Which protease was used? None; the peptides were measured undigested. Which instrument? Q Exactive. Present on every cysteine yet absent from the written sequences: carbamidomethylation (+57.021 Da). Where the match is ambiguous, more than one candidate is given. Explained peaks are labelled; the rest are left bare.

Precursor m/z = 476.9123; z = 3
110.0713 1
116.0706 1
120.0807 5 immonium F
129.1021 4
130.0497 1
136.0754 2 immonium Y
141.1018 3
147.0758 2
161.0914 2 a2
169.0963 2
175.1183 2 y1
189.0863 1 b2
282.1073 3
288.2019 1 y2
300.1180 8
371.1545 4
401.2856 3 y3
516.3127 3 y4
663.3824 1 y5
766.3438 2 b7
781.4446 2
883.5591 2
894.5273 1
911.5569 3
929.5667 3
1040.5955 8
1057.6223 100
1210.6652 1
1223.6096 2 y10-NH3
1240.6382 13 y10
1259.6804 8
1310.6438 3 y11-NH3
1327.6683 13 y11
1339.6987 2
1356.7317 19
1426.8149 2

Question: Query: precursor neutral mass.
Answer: (m/z − 1.00728) × 3 = 1427.715 Da.

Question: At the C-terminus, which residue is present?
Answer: R, that is, arginine.

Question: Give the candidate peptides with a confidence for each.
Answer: TSSRYGNFDILR (99%)